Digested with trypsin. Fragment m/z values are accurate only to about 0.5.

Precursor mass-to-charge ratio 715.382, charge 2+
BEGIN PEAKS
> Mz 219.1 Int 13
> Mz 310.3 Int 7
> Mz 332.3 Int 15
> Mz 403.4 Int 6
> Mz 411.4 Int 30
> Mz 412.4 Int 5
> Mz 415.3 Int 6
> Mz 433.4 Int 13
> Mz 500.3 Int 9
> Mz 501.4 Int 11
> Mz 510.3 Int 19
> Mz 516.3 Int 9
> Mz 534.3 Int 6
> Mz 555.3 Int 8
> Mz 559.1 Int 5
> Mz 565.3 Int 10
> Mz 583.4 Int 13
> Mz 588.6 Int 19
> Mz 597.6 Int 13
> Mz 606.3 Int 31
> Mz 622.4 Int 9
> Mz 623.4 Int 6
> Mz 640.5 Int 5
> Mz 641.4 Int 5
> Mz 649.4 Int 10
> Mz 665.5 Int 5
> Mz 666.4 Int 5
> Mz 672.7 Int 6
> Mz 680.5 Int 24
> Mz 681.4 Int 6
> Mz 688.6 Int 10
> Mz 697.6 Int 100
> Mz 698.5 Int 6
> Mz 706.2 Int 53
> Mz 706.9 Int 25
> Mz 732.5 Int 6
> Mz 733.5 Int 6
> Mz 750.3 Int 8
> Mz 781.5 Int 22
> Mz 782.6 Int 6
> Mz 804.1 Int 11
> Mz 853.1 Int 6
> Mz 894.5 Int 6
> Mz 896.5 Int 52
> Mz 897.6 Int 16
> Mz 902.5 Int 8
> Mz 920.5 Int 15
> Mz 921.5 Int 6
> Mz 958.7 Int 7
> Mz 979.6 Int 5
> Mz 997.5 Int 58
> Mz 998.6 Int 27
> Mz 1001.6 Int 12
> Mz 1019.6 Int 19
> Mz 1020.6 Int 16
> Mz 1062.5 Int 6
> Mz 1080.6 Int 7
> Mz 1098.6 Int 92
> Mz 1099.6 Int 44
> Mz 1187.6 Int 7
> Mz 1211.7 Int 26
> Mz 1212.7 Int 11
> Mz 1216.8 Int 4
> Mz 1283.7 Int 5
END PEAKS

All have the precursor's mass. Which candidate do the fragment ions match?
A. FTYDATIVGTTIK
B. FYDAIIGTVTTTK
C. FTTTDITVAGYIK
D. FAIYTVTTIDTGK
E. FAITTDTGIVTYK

Answer: E
Matched b and y ions stand at 3 for A, 2 for B, 4 for C, 8 for D and 21 for E.

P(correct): 99%
Peaks accounted for:
310.3  y2+
411.4  y3+
510.3  y4+
623.4  y5+
680.5  y6+
781.5  y7+
896.5  y8+
997.5  y9+
1098.6  y10+
1211.7  y11+
606.3  y11++
219.1  b2+
332.3  b3+
433.4  b4+
534.3  b5+
649.4  b6+
750.3  b7+
920.5  b9+
1019.6  b10+
1283.7  b12+
979.6  y9-H2O+
1080.6  y10-H2O+
597.6  y11-H2O++
415.3  b4-H2O+
516.3  b5-H2O+
732.5  b7-H2O+
902.5  b9-H2O+
1001.6  b10-H2O+
706.2  prec-H2O++
412.4  y3+ isotope
681.4  y6+ isotope
782.6  y7+ isotope
897.6  y8+ isotope
921.5  b9+ isotope
998.6  y9+ isotope
1020.6  b10+ isotope
1099.6  y10+ isotope
1212.7  y11+ isotope